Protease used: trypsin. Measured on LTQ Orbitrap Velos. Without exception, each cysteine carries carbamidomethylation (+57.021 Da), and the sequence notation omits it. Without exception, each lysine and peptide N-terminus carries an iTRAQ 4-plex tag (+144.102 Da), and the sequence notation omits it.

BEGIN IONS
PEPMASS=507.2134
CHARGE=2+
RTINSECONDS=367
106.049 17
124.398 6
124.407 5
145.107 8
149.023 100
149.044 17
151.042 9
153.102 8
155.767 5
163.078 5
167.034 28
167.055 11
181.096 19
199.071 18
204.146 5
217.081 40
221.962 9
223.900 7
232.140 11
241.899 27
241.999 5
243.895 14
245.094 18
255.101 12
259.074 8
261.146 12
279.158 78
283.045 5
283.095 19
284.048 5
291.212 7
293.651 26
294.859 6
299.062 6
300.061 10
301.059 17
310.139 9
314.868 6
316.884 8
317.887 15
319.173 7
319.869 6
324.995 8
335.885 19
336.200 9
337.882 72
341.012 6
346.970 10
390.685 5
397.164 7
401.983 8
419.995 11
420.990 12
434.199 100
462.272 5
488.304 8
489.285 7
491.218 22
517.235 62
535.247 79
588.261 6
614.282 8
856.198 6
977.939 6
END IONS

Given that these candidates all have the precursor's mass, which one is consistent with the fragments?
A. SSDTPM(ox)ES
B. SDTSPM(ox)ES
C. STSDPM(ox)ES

The answer is A. Looking at matched b and y ions, we get 5 for A, 3 for B and 3 for C.

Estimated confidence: 98%
Peaks accounted for: 106.049 -> y1 | 145.107 -> cleaved tag | 204.146 -> a1 | 217.081 -> y2-H2O | 232.140 -> b1 | 319.173 -> b2 | 434.199 -> b3 | 517.235 -> b4-H2O | 535.247 -> b4 | 614.282 -> b5-H2O